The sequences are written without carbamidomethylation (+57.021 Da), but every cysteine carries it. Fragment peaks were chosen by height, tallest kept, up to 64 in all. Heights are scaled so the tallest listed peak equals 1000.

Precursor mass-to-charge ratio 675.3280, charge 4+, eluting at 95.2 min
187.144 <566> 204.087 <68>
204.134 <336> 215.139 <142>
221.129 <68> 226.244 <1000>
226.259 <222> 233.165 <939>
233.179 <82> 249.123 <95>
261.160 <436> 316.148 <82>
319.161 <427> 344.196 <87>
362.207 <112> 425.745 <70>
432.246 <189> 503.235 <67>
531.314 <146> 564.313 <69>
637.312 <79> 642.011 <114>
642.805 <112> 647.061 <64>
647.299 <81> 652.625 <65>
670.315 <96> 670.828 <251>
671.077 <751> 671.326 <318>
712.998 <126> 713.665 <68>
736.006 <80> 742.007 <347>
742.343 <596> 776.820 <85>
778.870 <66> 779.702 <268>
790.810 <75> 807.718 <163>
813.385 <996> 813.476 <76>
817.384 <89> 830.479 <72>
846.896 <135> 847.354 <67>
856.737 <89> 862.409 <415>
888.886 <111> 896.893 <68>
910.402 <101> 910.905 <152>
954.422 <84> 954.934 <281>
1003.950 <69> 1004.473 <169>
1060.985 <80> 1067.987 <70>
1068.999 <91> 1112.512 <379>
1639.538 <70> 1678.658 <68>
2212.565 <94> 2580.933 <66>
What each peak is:
204.134  y(2)
319.161  y(3)
432.246  y(4)
531.314  y(5)
830.479  y(7)
846.896  y(14)++
954.934  y(16)++
1004.473  y(17)++
1068.999  y(18)++
712.998  y(18)+++
1112.512  y(19)++
742.007  y(19)+++
779.702  y(20)+++
813.385  y(21)+++
862.409  y(22)+++
647.061  y(22)++++
261.160  b(2)
362.207  b(3)
344.196  b(3)-H2O
233.165  a(2)
670.828  precursor-H2O++++
671.077  precursor-NH3++++
187.144  internal TL-CO
215.139  internal TL
221.129  internal FT-CO
249.123  internal FT
316.148  internal SEV
671.326  precursor-NH3++++ M+1
742.343  y(19)+++ M+1
Call: IFTLSEVSEHNQAHDCWIVIN[Deamidated]GK
Probability: 98%
Share of listed intensity explained: 69%
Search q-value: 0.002
Organism: Arabidopsis thaliana
Precursor neutral mass: 2697.283 Da

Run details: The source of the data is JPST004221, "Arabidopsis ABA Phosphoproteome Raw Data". Taxon: Arabidopsis thaliana. Recorded for this sample: strain: Col-0; genotype: wild type; material: shoot; treatment: abscisic acid (ABA); dose: 50 µM; time: 90 min; extract: phosphopeptide enrichment (HAMMOC). The protease used was trypsin. The spectra come from Q Exactive, and fragmentation was by HCD.